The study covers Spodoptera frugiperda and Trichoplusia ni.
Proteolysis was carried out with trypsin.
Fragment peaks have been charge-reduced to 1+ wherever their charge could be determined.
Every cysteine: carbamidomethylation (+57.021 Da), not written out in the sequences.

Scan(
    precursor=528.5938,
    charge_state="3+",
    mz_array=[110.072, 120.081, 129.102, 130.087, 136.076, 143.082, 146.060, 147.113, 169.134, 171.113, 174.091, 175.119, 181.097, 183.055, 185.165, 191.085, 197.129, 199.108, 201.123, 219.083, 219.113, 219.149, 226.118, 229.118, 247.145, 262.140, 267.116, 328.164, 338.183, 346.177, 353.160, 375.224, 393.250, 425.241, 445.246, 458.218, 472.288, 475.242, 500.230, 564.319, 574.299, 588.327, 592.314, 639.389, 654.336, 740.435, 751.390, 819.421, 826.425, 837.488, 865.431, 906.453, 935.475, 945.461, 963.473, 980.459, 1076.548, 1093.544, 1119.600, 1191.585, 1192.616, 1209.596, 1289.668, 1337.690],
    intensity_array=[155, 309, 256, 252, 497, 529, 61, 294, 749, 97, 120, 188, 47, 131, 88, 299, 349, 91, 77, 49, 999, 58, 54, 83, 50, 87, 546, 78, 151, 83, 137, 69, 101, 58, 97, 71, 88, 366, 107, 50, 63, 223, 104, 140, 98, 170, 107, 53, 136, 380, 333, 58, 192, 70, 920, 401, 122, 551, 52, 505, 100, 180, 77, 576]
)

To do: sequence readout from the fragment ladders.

The precursor at m/z 528.5938 with charge 3+ has a neutral mass of 1582.760 Da.

y series, read from the C-terminus, beginning at water plus a proton (19.018):
y1 175.119: +156.101 = R
y2 338.183: +163.064 = Y
y3 475.242: +137.059 = H
y4 588.327: +113.085 = L/I
y5 751.390: +163.063 = Y
y6 865.431: +114.041 = N
y7 980.459: +115.028 = D
y8 1093.544: +113.085 = L/I
y9 1192.616: +99.072 = V
y10 1289.668: +97.052 = P
Difference between MH+ and the last y ion: 294.10 = a mass that would fit F + M(+15.99), or M + Y

So far the sequence reads [gap 294.10]PVLDNYLHYR, with masses in place of the unread parts. I and L are not distinguished.

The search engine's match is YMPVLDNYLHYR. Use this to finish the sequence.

The gap of 294.10 is YM, calculated 294.104.
Whole peptide: calculated 1582.760 Da, measured 1582.760.

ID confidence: 0.99
What each peak is: 1093.544: y8, 267.116: a2, 136.076: imm. Y, 980.459: y7, 475.242: y3, 865.431: y6, 588.327: y4, 175.119: y1, 110.072: imm. H, 338.183: y2, 751.390: y5, 1192.616: y9, 1289.668: y10, 458.218: y3-NH3, 425.241: internal-PVLD